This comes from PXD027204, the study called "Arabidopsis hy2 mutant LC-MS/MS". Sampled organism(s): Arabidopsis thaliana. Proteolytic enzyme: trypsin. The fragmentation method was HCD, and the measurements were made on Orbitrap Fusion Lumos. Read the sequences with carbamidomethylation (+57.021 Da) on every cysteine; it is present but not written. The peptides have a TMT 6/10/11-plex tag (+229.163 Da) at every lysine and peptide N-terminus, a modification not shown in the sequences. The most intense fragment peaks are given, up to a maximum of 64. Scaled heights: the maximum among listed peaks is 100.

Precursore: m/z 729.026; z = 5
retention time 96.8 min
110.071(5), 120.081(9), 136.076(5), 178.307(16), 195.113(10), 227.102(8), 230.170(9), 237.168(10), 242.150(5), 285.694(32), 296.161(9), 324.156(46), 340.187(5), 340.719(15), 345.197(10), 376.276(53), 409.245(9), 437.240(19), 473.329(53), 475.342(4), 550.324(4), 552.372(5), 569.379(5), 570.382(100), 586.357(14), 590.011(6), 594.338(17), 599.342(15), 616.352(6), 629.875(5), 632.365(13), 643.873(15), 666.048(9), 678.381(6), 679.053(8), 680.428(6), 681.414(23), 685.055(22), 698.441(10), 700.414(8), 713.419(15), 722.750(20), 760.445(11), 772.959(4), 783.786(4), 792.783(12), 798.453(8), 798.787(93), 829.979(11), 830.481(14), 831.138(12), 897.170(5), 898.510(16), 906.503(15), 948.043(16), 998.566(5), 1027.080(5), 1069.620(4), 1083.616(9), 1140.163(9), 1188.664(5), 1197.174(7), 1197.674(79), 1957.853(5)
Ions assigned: 376.28 [y1 +K]; 473.33 [y2 +P]; 237.17 [y2(2+)]; 570.38 [y3 +P]; 285.69 [y3(2+)]; 698.44 [y4 +Q]; 345.20 [b1 +N(+0.98)]; 586.36 [b7(2+)]; 772.96 [b10(2+) +PIY]; 829.98 [b11(2+) +N]; 898.51 [b12(2+) +H]; 599.34 [b12(3+)]; 948.04 [b13(2+) +V]; 632.37 [b13(3+)]; 998.57 [b14(2+) +T]; 666.05 [b14(3+)]; 1027.08 [b15(2+) +G]; 685.06 [b15(3+)]; 1083.62 [b16(2+) +L]; 722.75 [b16(3+)]; 1140.16 [b17(2+) +L]; 760.45 [b17(3+)]; 1197.67 [b18(2+) +D]; 798.79 [b18(3+)]; 831.14 [b19(3+) +P]; 906.50 [b21(3+) +PE]; 552.37 [y3-18]; 680.43 [y4-18]; 681.41 [y4-17]; 1188.66 [b18-18(2+)]; 195.11 [int. PP]; 227.10 [int. PE]; 242.15 [int. IQ]; 324.16 [int. PPE]; 340.19 [int. PEL]; 437.24 [int. PPEL]; 550.32 [int. PPELI]; 678.38 [int. PPELIQ]; 110.07 [Imm-H]; 136.08 [Imm-Y]; 230.17 [whole tag]; 830.48 [b11(2+) iso1]
Matches: {"N(+0.98)GIAVEKPIYNHVTGLLDPPELIQPPK": "98%"}
PTMs: deamidation on N1
Formula: C160[13C]12H277N36[15N]3O46
Theoretical neutral mass: 3640.0849 Da
Matched intensity: 81%
Cleavages seen: 17 of 26
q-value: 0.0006
Source protein: Phosphoribulokinase, chloroplastic (At1g32060, P25697)
Stretches of unproven order: G2-K7, P8-Y10, P20-E21